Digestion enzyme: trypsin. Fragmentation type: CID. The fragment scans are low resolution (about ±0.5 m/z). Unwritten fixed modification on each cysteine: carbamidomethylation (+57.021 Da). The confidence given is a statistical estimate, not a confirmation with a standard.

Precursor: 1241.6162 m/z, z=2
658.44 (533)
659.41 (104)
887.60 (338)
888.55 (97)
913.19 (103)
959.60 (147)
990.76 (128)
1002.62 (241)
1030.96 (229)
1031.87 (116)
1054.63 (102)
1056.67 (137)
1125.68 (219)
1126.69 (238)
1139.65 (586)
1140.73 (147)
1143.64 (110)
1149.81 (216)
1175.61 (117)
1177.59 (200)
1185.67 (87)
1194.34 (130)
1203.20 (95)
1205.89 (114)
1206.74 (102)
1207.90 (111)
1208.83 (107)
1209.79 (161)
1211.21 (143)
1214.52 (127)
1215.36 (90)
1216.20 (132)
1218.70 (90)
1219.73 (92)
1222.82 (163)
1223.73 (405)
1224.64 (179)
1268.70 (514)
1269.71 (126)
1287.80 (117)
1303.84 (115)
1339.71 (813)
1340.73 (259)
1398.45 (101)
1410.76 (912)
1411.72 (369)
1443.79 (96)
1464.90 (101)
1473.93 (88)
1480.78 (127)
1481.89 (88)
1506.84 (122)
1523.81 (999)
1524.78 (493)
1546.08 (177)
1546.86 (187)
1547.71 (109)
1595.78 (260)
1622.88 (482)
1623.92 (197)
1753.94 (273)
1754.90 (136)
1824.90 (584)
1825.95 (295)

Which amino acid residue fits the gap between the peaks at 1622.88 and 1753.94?
With a residue mass of 131.04, methionine (M) matches the gap of 131.06.

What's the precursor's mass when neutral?
Computed: 2481.218 Da. Method: (m/z − 1.00728) × 2.

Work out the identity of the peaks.
658.44 [y6]; 887.60 [y8]; 1002.62 [y9]; 1139.65 [y10]; 1268.70 [y11]; 1339.71 [y12]; 1410.76 [y13]; 1523.81 [y14]; 1622.88 [y15]; 1753.94 [y16]; 1056.67 [y20 2+]; 1149.81 [y22 2+]; 959.60 [b10]; 1143.64 [b12]; 1214.52 [b13]; 1480.78 [b15]; 1595.78 [b16]; 1506.84 [y14-NH3]; 1054.63 [b11-H2O]; 1125.68 [b12-H2O]; 913.19 [y17 2+ or b18 2+]; 1824.90 [y17 or b18]; 659.41 [y6 M+1]; 888.55 [y8 M+1]; 1140.73 [y10 M+1]; 1215.36 [b13 M+1]; 1269.71 [y11 M+1]; 1340.73 [y12 M+1]; 1411.72 [y13 M+1]; 1481.89 [b15 M+1]; 1524.78 [y14 M+1]; 1623.92 [y15 M+1]; 1754.90 [y16 M+1]

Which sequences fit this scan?
LAGEASEAMVLAAEHDNDGTLLVR (very strong)